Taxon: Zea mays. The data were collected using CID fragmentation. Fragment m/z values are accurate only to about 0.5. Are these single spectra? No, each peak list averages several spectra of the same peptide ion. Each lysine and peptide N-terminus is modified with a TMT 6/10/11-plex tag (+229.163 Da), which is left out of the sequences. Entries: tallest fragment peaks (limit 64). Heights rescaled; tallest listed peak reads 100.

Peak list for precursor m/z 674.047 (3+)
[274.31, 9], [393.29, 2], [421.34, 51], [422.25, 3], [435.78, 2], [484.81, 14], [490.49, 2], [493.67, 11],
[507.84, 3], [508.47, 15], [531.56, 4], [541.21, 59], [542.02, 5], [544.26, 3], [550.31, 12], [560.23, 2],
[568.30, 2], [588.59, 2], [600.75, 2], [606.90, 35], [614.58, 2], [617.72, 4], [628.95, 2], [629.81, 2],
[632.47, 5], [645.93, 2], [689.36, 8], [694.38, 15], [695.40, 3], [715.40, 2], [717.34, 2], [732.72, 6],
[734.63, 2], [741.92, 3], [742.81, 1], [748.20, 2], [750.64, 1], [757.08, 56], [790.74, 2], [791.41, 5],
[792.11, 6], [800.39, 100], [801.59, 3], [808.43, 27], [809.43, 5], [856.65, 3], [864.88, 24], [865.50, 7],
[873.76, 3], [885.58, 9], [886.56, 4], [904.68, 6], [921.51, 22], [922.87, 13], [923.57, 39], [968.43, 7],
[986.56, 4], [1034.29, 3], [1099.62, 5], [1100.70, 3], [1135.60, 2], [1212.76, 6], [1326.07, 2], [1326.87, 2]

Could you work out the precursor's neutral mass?
From (m/z − 1.00728) × 3 we get 2019.119 Da.

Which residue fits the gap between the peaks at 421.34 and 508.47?
gap=87.13; residue=serine (S); residue mass=87.03

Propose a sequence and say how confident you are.
GMLTGPVTILNWSFVR
Certainty: 99%

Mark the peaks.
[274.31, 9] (y2), [393.29, 2] (none), [421.34, 51] (y3), [422.25, 3] (y3 isotope), [435.78, 2] (none), [484.81, 14] (b8-H2O^2), [490.49, 2] (none), [493.67, 11] (b8^2),
[507.84, 3] (none), [508.47, 15] (y4), [531.56, 4] (none), [541.21, 59] (b9-H2O^2), [542.02, 5] (none), [544.26, 3] (none), [550.31, 12] (b9^2), [560.23, 2] (none),
[568.30, 2] (none), [588.59, 2] (none), [600.75, 2] (none), [606.90, 35] (b10^2), [614.58, 2] (none), [617.72, 4] (none), [628.95, 2] (none), [629.81, 2] (none),
[632.47, 5] (b4), [645.93, 2] (none), [689.36, 8] (b5), [694.38, 15] (y5), [695.40, 3] (y5 isotope), [715.40, 2] (none), [717.34, 2] (none), [732.72, 6] (none),
[734.63, 2] (none), [741.92, 3] (none), [742.81, 1] (none), [748.20, 2] (none), [750.64, 1] (none), [757.08, 56] (b12^2), [790.74, 2] (none), [791.41, 5] (none),
[792.11, 6] (none), [800.39, 100] (b13^2), [801.59, 3] (none), [808.43, 27] (y6), [809.43, 5] (y6 isotope), [856.65, 3] (none), [864.88, 24] (b14-H2O^2), [865.50, 7] (none),
[873.76, 3] (none), [885.58, 9] (b7), [886.56, 4] (b7 isotope), [904.68, 6] (none), [921.51, 22] (y7), [922.87, 13] (none), [923.57, 39] (b15^2), [968.43, 7] (none),
[986.56, 4] (b8), [1034.29, 3] (none), [1099.62, 5] (b9), [1100.70, 3] (b9 isotope), [1135.60, 2] (y9), [1212.76, 6] (b10), [1326.07, 2] (none), [1326.87, 2] (none)

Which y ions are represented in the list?
y2, y3, y4, y5, y6, y7 and y9.

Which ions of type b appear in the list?
b4, b5, b7, b8, b9, b10, b12, b13 and b15.

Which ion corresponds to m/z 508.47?
m/z 508.47: y4, the last 4 residues (SFVR), charge 1+.